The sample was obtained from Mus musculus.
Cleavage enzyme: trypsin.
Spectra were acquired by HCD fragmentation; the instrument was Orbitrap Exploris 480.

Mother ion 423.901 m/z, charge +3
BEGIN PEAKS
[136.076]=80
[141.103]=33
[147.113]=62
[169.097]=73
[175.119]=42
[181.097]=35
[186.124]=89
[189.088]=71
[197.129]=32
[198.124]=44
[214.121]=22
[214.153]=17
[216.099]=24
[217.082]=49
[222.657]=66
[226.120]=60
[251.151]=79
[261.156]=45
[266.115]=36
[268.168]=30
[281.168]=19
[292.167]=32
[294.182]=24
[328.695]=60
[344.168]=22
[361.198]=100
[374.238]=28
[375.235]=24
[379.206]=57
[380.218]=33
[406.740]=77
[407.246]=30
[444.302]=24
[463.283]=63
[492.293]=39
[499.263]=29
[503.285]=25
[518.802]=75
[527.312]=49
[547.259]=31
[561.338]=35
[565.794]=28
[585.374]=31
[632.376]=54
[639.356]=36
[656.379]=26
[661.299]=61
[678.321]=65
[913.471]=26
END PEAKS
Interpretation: SEQLGVPDLRR, confident, 99%
Modifications: none; Chemical formula: C53H92N18O18; Theoretical neutral mass: 1268.6837 Da; Explained intensity: 29%; Bond coverage: 6 of 10; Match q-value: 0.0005; Residues whose order the peaks leave open: S1-E2, G5-V6, P7-D8, L9-R10
Fragment ions:
BEGIN PEAKS
[136.076]=80 = ?
[141.103]=33 = ?
[147.113]=62 = ?
[169.097]=73 = ?
[175.119]=42 = y1
[181.097]=35 = ?
[186.124]=89 = ?
[189.088]=71 = a2
[197.129]=32 = ?
[198.124]=44 = ?
[214.121]=22 = ?
[214.153]=17 = ?
[216.099]=24 = ?
[217.082]=49 = b2
[222.657]=66 = y3 2+
[226.120]=60 = ?
[251.151]=79 = ?
[261.156]=45 = ?
[266.115]=36 = ?
[268.168]=30 = ?
[281.168]=19 = ?
[292.167]=32 = ?
[294.182]=24 = ?
[328.695]=60 = y5 2+
[344.168]=22 = ?
[361.198]=100 = ?
[374.238]=28 = ?
[375.235]=24 = ?
[379.206]=57 = ?
[380.218]=33 = ?
[406.740]=77 = y7 2+
[407.246]=30 = ?
[444.302]=24 = y3
[463.283]=63 = y8 2+
[492.293]=39 = ?
[499.263]=29 = ?
[503.285]=25 = ?
[518.802]=75 = y9-NH3 2+
[527.312]=49 = y9 2+
[547.259]=31 = ?
[561.338]=35 = ?
[565.794]=28 = ?
[585.374]=31 = ?
[632.376]=54 = ?
[639.356]=36 = y5-NH3
[656.379]=26 = y5
[661.299]=61 = ?
[678.321]=65 = ?
[913.471]=26 = ?
END PEAKS